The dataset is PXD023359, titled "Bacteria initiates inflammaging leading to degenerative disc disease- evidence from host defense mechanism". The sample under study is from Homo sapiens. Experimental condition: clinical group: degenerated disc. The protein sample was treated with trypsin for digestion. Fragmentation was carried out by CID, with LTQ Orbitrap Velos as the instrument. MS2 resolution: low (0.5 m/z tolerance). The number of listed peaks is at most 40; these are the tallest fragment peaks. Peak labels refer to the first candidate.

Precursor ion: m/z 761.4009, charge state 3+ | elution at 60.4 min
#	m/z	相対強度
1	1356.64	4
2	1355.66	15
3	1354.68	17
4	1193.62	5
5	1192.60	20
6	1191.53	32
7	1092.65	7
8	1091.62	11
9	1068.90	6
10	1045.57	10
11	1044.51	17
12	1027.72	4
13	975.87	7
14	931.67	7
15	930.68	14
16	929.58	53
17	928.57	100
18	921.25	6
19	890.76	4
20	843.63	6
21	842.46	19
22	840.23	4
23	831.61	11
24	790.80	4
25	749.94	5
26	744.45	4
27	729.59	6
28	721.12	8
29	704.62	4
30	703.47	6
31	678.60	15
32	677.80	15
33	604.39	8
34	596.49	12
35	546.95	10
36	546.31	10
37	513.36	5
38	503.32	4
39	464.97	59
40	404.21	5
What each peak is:
  404.21 y3+ +AWK
  503.32 y4+ +V
  604.39 y5+ +T
  703.47 y6+ +V
  928.57 y9+ +PGA
  464.97 y9++
  1091.62 y10+ +Y
  546.31 y10++
  721.12 y13++ +SDF
  921.25 y16++ +C[Propionamide]LI
  729.59 b6+
  842.46 b7+ +I
  1044.51 b9+ +SD
  1191.53 b10+ +F
  596.49 b10++
  1354.68 b11+ +Y
  840.23 b15++
  890.76 b16++ +T
  677.80 b11++ or y12++
  843.63 b7+ iso1
  1045.57 b9+ iso1
  1092.65 y10+ iso1
  1192.60 b10+ iso1
  1355.66 b11+ iso1
Shortlist:
1) [Carbamidomethyl]-ATLVC[Propionamide]LISDFYPGAVTVAWK, 0.70
Precursor neutral mass: 2281.181 Da